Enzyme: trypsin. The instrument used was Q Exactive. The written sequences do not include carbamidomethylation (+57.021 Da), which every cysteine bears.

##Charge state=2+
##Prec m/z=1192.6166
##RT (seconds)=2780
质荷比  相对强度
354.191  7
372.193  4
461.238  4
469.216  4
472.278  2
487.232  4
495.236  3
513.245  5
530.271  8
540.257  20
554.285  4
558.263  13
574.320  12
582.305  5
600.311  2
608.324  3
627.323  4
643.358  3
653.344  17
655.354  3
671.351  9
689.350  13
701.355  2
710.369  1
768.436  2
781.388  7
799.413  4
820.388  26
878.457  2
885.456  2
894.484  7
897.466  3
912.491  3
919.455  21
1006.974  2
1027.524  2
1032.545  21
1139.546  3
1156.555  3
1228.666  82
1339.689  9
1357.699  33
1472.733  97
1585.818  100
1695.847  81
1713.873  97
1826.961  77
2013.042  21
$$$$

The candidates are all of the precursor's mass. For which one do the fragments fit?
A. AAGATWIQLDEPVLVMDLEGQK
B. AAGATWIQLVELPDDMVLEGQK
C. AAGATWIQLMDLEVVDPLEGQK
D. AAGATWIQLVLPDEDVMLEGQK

Which one? A, AAGATWIQLDEPVLVMDLEGQK. Count the b and y ions that match: 20 for A, 13 for B, 13 for C and 13 for D.

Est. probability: 0.99
What each peak is: 372.19 = b5, 461.24 = y4, 530.27 = a6, 540.26 = b6-H2O, 558.26 = b6, 574.32 = y5, 643.36 = a7, 653.34 = b7-H2O, 655.35 = PVLVMD internal, 671.35 = b7, 689.35 = y6, 781.39 = b8-H2O, 799.41 = b8, 820.39 = y7, 894.48 = b9-H2O, 912.49 = b9, 919.46 = y8, 1027.52 = b10, 1032.55 = y9, 1139.55 = b11-NH3, 1156.56 = b11, 1228.67 = y11, 1339.69 = y12-H2O, 1357.70 = y12, 1472.73 = y13, 1585.82 = y14, 1713.87 = y15, 1826.96 = y16, 2013.04 = y17